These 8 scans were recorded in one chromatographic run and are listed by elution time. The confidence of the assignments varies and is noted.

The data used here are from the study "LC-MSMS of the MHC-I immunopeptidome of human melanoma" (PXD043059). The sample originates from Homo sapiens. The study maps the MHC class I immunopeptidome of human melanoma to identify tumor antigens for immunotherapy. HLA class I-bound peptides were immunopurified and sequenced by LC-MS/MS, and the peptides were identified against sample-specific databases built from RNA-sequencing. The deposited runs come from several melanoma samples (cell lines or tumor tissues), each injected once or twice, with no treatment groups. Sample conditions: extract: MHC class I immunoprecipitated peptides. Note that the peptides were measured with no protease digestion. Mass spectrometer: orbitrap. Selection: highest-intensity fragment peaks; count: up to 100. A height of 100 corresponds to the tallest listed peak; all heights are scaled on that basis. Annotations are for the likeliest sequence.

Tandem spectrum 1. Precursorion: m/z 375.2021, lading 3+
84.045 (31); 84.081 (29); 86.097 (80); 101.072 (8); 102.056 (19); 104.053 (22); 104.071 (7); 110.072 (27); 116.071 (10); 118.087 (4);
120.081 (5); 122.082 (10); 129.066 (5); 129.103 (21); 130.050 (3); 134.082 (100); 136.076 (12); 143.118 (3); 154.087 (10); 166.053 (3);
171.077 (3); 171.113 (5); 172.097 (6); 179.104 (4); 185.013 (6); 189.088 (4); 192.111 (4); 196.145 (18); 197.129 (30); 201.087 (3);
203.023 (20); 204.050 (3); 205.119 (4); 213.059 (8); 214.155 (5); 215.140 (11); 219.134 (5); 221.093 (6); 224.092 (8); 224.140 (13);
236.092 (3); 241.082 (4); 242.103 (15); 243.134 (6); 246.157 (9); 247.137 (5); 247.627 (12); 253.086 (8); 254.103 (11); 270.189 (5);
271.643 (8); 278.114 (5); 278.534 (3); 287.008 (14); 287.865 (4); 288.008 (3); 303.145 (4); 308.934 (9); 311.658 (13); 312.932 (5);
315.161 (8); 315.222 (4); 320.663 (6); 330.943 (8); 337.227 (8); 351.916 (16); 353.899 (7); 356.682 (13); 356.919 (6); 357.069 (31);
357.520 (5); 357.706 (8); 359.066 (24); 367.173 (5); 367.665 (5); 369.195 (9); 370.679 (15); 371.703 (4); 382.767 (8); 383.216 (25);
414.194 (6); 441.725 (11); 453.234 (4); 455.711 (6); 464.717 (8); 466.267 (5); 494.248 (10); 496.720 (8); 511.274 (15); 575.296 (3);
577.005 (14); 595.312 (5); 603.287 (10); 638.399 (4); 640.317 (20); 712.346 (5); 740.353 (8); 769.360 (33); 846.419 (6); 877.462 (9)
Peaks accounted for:
246.157	y2
383.216	y3
192.111	y3²⁺
511.274	y4
640.317	y5
320.663	y5²⁺
769.360	y6
441.725	y7²⁺
494.248	y4-NH3
247.627	y4-NH3²⁺
311.658	y5-H2O²⁺
224.140	b2-H2O
337.227	b3-H2O
466.267	b4-H2O
595.312	b5-H2O
101.072	a1
214.155	a2
369.195	precursor-H2O³⁺
84.045	immonium E-H2O
86.097	immonium L/I
102.056	immonium E
110.072	immonium H
Rank 1: QLLEEQHRA
Conf.: 99%
PTMs: none | Calculated mass: 1122.5782 Da | Species: Homo sapiens

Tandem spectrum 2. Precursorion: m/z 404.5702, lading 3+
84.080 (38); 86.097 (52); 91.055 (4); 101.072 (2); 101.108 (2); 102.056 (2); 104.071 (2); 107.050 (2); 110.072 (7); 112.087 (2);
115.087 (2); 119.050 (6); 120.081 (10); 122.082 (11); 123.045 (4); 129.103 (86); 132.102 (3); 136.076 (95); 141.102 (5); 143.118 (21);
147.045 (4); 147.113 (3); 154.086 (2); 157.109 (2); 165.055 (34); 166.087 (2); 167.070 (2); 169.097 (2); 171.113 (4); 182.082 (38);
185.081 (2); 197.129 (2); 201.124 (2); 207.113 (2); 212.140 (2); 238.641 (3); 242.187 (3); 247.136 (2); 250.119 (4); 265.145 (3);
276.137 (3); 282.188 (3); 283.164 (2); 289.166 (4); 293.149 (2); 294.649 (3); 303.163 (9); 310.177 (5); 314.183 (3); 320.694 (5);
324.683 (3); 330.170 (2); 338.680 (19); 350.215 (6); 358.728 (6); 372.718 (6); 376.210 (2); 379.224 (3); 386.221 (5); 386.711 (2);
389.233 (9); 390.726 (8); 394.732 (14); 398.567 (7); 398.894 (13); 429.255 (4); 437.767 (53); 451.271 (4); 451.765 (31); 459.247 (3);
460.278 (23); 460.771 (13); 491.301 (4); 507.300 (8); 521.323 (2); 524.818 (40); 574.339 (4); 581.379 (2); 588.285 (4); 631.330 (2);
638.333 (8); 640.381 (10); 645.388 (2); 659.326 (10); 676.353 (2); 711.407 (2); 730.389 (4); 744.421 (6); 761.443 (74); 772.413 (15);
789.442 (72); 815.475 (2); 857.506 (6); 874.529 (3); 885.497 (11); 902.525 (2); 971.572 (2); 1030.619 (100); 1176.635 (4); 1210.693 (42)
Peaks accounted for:
182.082	y1
310.177	y2
238.641	b3²⁺
303.163	b4²⁺
676.353	b5
338.680	b5²⁺
789.442	b6
902.525	b7
451.765	b7²⁺
1030.619	b8
293.149	y2-NH3
437.767	y7-H2O²⁺
459.247	b3-NH3
588.285	b4-NH3
294.649	b4-NH3²⁺
659.326	b5-NH3
330.170	b5-NH3²⁺
772.413	b6-NH3
386.221	b6-H2O²⁺
386.711	b6-NH3²⁺
885.497	b7-NH3
507.300	b8-NH3²⁺
761.443	a6
874.529	a7
398.567	precursor-H2O³⁺
398.894	precursor-NH3³⁺
242.187	int. IK
84.080	immonium K-NH3
86.097	immonium L/I
101.108	immonium K
102.056	immonium E
112.087	immonium R-NH3
136.076	immonium Y
Rank 1: RYREAIIKY
Conf.: 99%
PTMs: none | Calculated mass: 1210.6822 Da | Species: Homo sapiens

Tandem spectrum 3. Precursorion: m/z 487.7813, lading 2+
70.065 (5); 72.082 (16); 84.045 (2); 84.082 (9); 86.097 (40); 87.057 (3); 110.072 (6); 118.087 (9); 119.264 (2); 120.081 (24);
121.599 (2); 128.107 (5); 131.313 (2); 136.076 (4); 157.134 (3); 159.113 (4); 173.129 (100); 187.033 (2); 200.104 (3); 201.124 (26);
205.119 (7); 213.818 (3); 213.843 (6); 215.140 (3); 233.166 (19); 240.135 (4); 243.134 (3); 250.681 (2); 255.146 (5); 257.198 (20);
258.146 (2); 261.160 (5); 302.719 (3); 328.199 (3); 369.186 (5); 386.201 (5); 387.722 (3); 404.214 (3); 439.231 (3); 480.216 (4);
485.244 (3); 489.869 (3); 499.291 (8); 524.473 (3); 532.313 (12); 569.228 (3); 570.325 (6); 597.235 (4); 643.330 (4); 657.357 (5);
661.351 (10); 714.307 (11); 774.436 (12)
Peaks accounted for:
118.087	y1
205.119	y2
404.214	y4
532.313	y5
661.351	y6
774.436	y7
387.722	y7²⁺
201.124	b2
258.146	y3-H2O
386.201	y4-H2O
173.129	a2
200.104	int. QA
215.140	int. LE-CO
243.134	int. LE
328.199	int. KQA
499.291	int. LEKQ
72.082	immonium V
84.045	immonium E-H2O
84.082	immonium K-NH3
86.097	immonium L/I
Rank 1: SILEKQASV
Conf.: 99%
PTMs: none | Calculated mass: 973.5444 Da | Species: Homo sapiens

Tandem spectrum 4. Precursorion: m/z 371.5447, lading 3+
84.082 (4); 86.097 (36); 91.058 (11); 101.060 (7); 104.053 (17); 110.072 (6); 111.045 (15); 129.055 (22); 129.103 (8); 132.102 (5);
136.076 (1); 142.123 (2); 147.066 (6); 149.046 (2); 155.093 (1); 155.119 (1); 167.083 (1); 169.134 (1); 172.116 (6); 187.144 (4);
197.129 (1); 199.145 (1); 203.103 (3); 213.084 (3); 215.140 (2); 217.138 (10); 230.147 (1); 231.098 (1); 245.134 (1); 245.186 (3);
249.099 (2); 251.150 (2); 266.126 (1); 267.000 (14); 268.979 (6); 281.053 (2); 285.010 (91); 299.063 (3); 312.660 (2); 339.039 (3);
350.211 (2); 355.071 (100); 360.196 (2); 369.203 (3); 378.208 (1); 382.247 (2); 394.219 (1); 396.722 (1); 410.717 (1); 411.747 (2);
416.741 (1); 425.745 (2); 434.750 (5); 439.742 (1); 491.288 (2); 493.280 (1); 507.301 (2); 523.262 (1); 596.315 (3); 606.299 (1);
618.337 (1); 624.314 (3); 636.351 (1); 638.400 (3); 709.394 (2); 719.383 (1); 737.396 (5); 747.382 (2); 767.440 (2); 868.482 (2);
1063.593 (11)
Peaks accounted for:
132.102	y1
360.196	b3
350.211	precursor-CH4SO³⁺
84.082	immonium K-NH3
86.097	immonium L/I
104.053	immonium M
110.072	immonium H
Rank 1: M(ox)VINHLEKL
Conf.: 25%
Alternative assignments: MLTARTGHIL (25%); something unlisted (50%)
Different peptides fit this precursor.

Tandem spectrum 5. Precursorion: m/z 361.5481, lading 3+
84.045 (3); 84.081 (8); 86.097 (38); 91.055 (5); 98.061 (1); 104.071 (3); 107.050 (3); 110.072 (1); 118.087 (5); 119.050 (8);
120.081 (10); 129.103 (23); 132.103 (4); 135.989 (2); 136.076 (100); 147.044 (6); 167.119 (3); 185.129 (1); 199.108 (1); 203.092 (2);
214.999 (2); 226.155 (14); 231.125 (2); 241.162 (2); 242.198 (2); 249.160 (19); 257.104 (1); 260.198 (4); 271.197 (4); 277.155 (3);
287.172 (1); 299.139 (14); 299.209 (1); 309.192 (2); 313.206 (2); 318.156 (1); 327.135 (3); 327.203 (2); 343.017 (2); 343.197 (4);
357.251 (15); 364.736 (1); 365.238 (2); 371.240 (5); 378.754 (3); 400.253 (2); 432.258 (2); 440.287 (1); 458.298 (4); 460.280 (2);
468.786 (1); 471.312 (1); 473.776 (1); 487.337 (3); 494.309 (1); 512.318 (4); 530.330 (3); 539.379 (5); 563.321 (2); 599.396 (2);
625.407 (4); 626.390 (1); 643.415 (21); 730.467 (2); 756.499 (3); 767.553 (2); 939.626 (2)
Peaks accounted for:
132.103	y1
260.198	y2
357.251	y3
458.298	y4
643.415	y6
756.499	y7
378.754	y7²⁺
327.135	b2
440.287	y4-H2O
625.407	y6-H2O
626.390	y6-NH3
313.206	y6-H2O²⁺
299.139	a2
199.108	int. TP
226.155	int. PK
249.160	int. YI-CO
277.155	int. YI
287.172	int. GKT
299.209	int. IGK
309.192	int. KTP-H2O
327.203	int. KTP
400.253	int. IGKT
84.081	immonium K-NH3
86.097	immonium L/I
136.076	immonium Y
Rank 1: YYIGKTPKI
Conf.: 99%
PTMs: none | Calculated mass: 1081.6172 Da | Species: Homo sapiens

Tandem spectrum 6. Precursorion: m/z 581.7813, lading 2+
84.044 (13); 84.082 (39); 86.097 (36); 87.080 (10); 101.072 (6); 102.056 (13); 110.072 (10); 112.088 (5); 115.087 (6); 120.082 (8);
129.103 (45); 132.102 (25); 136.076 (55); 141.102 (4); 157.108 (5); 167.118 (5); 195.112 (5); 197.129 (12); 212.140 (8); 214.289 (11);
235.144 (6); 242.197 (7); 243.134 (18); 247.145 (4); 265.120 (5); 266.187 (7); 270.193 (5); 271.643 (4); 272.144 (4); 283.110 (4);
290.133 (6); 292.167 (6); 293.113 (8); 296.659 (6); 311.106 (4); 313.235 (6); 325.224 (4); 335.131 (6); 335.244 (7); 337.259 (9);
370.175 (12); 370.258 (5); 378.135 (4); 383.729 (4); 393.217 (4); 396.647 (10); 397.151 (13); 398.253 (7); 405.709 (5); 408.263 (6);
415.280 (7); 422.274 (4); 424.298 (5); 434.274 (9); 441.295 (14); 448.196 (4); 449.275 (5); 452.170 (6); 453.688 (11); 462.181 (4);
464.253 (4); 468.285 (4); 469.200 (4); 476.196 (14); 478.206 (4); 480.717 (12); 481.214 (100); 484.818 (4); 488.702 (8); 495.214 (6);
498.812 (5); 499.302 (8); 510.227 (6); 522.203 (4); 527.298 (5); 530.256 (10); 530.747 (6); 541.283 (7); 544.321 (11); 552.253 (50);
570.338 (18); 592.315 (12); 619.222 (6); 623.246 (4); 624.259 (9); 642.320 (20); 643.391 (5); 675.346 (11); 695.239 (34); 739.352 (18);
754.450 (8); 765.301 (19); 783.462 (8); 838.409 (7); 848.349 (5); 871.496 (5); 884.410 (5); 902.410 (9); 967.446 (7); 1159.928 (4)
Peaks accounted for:
132.102	y1
292.167	b2
393.217	b3
464.253	b4
592.315	b5
296.659	b5²⁺
739.352	b6
370.175	b6²⁺
902.410	b7
243.134	y2-H2O
675.346	b6-CH4SO
838.409	b7-CH4SO
884.410	b7-H2O
84.044	immonium E-H2O
84.082	immonium K-NH3
86.097	immonium L/I
101.072	immonium Q
102.056	immonium E
136.076	immonium Y
Rank 1: KYTAQM(ox)YEL
Conf.: 90%
PTMs: oxidation on M6 | Calculated mass: 1161.5376 Da | Species: Homo sapiens

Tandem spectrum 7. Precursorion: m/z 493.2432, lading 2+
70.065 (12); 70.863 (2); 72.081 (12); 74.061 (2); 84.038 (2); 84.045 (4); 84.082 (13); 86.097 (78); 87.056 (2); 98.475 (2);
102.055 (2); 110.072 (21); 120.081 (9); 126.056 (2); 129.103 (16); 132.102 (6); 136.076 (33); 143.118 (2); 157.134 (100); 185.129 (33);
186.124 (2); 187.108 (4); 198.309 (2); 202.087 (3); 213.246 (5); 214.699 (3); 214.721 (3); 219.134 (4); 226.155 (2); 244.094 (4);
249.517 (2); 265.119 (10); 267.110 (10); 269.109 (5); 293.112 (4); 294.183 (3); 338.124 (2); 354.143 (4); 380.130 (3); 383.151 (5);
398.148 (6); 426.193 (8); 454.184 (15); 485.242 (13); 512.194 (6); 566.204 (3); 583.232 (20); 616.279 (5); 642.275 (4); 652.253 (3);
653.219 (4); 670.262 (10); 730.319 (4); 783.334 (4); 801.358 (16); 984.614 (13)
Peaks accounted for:
132.102	y1
219.134	y2
485.242	y4
616.279	y5
730.319	y6
801.358	y7
185.129	b2
157.134	a2
267.110	int. HE
269.109	int. MH
354.143	int. HES
383.151	int. NMH
398.148	int. MHE
512.194	int. NMHE
84.045	immonium E-H2O
86.097	immonium L/I
87.056	immonium N
102.055	immonium E
110.072	immonium H
Rank 1: ALANMHESL
Conf.: 99%
PTMs: none | Calculated mass: 984.4699 Da | Species: Homo sapiens

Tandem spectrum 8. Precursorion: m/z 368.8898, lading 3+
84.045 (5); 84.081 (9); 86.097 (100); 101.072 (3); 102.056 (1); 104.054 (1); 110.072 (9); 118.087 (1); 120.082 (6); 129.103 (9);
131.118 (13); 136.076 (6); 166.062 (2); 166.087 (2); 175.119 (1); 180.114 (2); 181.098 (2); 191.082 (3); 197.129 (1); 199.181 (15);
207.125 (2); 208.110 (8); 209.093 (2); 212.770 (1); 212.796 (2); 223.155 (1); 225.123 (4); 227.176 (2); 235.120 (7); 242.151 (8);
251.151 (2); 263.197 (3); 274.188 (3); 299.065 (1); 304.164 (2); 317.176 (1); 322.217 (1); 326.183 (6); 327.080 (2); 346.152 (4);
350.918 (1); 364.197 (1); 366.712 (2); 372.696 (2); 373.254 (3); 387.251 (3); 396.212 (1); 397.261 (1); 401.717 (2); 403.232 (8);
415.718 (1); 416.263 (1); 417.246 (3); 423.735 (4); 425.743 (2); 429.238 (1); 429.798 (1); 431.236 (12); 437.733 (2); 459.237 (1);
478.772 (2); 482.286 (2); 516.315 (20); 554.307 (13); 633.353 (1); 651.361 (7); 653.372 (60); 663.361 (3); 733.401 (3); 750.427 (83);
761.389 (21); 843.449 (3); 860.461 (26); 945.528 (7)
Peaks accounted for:
118.087	y1
274.188	y2
403.232	y3
516.315	y4
653.372	y5
750.427	y6
227.176	b2
733.401	y6-NH3
366.712	y6-H2O²⁺
431.236	y7-NH3²⁺
199.181	a2
207.125	int. PH-CO
223.155	int. HL-CO
235.120	int. PH
242.151	int. LQ
251.151	int. HL
633.353	int. PHLER
84.045	immonium E-H2O
86.097	immonium L/I
101.072	immonium Q
102.056	immonium E
110.072	immonium H
Rank 1: LLQPHLERV
Conf.: 99%
PTMs: none | Calculated mass: 1103.6451 Da | Species: Homo sapiens